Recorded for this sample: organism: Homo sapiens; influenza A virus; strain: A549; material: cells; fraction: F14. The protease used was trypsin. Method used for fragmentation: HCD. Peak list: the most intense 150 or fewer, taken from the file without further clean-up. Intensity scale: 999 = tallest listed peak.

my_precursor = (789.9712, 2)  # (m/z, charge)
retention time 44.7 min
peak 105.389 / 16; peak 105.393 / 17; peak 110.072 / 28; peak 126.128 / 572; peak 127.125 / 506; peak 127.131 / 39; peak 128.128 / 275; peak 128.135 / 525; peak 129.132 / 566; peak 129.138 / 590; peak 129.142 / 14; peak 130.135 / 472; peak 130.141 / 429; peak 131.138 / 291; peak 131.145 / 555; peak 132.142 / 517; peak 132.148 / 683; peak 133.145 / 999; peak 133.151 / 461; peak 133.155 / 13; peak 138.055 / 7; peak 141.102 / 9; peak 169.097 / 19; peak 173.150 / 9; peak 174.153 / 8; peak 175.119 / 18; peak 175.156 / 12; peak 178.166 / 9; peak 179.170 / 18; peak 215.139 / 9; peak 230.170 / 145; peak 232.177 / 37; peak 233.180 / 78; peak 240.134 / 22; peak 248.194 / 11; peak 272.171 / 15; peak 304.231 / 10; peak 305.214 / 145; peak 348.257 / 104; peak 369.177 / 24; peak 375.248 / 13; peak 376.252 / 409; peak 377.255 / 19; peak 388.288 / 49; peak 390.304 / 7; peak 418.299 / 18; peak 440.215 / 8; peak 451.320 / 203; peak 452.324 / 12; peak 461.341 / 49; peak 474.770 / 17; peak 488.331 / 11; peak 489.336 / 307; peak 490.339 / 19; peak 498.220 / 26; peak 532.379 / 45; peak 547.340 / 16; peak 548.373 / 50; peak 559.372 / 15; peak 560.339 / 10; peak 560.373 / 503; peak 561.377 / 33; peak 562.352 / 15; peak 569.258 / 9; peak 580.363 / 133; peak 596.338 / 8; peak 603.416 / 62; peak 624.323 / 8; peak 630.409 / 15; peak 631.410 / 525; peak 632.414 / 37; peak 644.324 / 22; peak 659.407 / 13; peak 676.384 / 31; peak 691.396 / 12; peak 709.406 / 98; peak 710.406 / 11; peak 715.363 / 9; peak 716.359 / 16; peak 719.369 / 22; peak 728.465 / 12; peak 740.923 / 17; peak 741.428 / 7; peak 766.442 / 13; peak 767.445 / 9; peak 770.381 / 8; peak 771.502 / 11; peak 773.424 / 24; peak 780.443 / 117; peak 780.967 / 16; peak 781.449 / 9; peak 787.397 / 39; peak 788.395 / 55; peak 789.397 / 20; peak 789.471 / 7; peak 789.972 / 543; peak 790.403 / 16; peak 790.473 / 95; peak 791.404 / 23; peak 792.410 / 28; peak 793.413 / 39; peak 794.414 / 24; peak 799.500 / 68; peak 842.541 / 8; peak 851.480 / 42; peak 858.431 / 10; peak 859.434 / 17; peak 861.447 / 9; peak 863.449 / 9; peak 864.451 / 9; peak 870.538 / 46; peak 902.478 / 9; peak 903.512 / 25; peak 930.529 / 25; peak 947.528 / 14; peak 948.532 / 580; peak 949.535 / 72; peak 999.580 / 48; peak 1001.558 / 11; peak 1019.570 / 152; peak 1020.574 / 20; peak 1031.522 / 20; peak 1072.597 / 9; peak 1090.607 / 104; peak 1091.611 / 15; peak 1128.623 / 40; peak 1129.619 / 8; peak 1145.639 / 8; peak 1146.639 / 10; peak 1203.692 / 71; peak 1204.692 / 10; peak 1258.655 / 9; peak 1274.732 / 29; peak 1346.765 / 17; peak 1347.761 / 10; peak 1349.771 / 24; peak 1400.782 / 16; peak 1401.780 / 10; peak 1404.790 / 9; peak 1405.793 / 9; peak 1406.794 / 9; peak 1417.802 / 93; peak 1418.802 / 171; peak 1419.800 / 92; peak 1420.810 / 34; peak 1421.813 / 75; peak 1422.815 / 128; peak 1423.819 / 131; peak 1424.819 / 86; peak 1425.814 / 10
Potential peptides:
- [TMTpro]-ALAAPAAEEK[TMTpro] (0.99)
Mods: a TMTpro tag on the N-terminus and a TMTpro tag on K10; Elemental formula: C58[13C]14H121N13[15N]4O21; Error: +0.3 ppm; Intensity explained: 85%; Backbone bonds with an ion: 9 of 9; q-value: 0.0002; Residues the ladder does not order: none
Ion assignments:
- tag reporter, 126.128
- tag reporter, 127.125
- tag reporter, 127.131
- tag reporter, 128.128
- tag reporter, 128.135
- tag reporter, 129.132
- tag reporter, 129.138
- tag reporter, 129.142
- tag reporter, 130.135
- tag reporter, 130.141
- tag reporter, 131.138
- tag reporter, 131.145
- tag reporter, 132.142
- tag reporter, 132.148
- tag reporter, 133.145
- tag reporter, 133.151
- tag reporter, 133.155
- internal AP-CO, 141.102
- internal AP, 169.097
- internal AAP, 240.134
- whole tag, 305.214
- a1, 348.257
- internal PAAE, 369.177
- b1, 376.252
- b1 13C, 377.255
- y1, 451.320
- y1 13C, 452.324
- a2, 461.341
- y6++, 474.770
- b2, 489.336
- b2 13C, 490.339
- internal PAAEE, 498.220
- a3, 532.379
- b3, 560.373
- b3 13C, 561.377
- y2-H2O, 562.352
- y2, 580.363
- a4, 603.416
- b4, 631.410
- b4 13C, 632.414
- y3-H2O, 691.396
- y3, 709.406
- y3 13C, 710.406
- b5, 728.465
- a6, 771.502
- y4, 780.443
- prec-H2O++, 780.967
- y4 13C, 781.449
- prec++, 789.972
- prec++ 13C, 790.473
- b6, 799.500
- a7, 842.541
- y5, 851.480
- b7, 870.538
- y6-H2O, 930.529
- y6, 948.532
- y6 13C, 949.535
- b8, 999.580
- y7-H2O, 1001.558
- y7, 1019.570
- y7 13C, 1020.574
- y8-H2O, 1072.597
- y8, 1090.607
- y8 13C, 1091.611
- b9, 1128.623
- b9 13C, 1129.619
- y9, 1203.692
- y9 13C, 1204.692